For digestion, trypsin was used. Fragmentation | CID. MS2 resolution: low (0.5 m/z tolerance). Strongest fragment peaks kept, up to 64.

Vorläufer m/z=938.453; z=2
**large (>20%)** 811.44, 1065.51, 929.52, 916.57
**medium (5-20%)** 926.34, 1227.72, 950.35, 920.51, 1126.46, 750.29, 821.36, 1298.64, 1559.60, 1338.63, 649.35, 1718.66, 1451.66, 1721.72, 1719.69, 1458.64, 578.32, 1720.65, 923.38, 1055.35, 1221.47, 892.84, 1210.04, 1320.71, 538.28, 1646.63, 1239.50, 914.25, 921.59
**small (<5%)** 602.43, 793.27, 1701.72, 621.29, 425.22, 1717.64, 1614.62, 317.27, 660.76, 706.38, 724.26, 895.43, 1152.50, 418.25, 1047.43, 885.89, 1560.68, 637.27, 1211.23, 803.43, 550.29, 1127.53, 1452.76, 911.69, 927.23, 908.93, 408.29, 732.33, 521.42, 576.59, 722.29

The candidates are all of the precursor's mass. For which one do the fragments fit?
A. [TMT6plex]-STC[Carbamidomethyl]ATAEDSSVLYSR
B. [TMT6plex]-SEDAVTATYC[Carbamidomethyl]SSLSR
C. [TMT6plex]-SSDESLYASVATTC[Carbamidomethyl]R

Option A: [TMT6plex]-STC[Carbamidomethyl]ATAEDSSVLYSR.

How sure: confident
Interpreted peaks:
425.22 y3
538.28 y4
637.27 y5
724.26 y6
811.44 y7
926.34 y8
1055.35 y9
1126.46 y10
1227.72 y11
1298.64 y12
1458.64 y13
1559.60 y14
317.27 b1
418.25 b2
578.32 b3
649.35 b4
750.29 b5
821.36 b6
950.35 b7
1065.51 b8
1152.50 b9
1239.50 b10
1338.63 b11
1451.66 b12
1614.62 b13
1701.72 b14
408.29 y3-NH3
706.38 y6-H2O
732.33 b5-H2O
803.43 b6-H2O
1047.43 b8-H2O
1221.47 b10-H2O
1320.71 b11-H2O
550.29 a3
621.29 a4
722.29 a5
929.52 parent-H2O^2+
927.23 y8 iso1
1127.53 y10 iso1
1452.76 b12 iso1
1560.68 y14 iso1